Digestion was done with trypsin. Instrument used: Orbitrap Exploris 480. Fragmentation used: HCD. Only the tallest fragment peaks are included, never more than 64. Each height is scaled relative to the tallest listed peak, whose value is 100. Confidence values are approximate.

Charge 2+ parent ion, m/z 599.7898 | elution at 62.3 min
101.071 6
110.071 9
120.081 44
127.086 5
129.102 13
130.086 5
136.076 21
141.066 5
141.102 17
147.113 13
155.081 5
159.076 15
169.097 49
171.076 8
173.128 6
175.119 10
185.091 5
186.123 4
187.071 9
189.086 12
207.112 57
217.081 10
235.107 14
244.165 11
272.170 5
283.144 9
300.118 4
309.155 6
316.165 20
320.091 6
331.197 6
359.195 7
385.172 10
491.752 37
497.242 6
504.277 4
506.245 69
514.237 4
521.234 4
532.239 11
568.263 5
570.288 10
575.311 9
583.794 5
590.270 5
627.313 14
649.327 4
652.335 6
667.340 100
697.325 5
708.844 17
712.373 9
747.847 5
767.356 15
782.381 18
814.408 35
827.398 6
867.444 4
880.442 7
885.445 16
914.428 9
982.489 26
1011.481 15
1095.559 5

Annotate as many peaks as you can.
mz,ion
147.113,y1
359.195,y3
570.288,y5
667.340,y6
814.408,y7
885.445,y8
982.489,y9
491.752,y9^2
217.081,b2
385.172,b4
532.239,b5
129.102,y1-18
130.086,y1-17
649.327,y6-18
189.086,a2
309.155,internal-PPN
316.165,internal-PAF
521.234,internal-PPNPD
120.081,imm F

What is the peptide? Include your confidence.
TDPAFPPNPDK (secure)

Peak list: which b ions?
b2, b4 and b5.

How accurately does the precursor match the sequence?
Taking 599.7906 as the calculated m/z, the error equals -1.3 ppm.

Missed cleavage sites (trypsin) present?
None.